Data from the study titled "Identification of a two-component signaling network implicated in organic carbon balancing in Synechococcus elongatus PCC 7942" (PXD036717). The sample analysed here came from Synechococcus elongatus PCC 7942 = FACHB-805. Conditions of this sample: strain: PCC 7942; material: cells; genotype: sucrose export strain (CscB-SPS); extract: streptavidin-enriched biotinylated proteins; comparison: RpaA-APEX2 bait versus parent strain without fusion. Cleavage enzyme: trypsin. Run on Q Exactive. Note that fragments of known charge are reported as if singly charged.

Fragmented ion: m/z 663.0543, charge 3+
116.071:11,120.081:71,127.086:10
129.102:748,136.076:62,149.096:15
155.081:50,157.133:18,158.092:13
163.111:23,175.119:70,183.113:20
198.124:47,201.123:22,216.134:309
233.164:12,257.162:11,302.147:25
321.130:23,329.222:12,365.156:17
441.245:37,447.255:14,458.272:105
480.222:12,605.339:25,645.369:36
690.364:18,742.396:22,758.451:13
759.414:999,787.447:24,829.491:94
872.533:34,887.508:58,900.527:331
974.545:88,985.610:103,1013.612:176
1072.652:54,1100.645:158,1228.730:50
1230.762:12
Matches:
- IFRVEIAAISKPGFPSVR | 99%
PTMs: none
Elemental formula: C93H151N25O23
Calculated mass: 1986.1415 Da
Precursor error: -0.2 ppm
Intensity explained: 72%
Bond coverage: 10 of 17
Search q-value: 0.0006
Order taken from the database: I1-E5, P12-G13, P15-V17
Assignments: 120.081 -> immonium F, 127.086 -> int(PG-CO), 155.081 -> int(PG), 158.092 -> y1-NH3, 175.119 -> y1, 183.113 -> int(IS-H2O), 198.124 -> int(SK-H2O), 201.123 -> int(IS), 216.134 -> int(SK), 233.164 -> a2, 257.162 -> y2-NH3, 302.147 -> int(PGF), 441.245 -> y4-NH3, 458.272 -> y4, 605.339 -> y5, 645.369 -> b5, 758.451 -> b6, 759.414 -> y7, 829.491 -> b7, 872.533 -> a8, 887.508 -> y8, 900.527 -> b8, 974.545 -> y9, 1013.612 -> b9, 1072.652 -> a10, 1100.645 -> b10, 1228.730 -> b11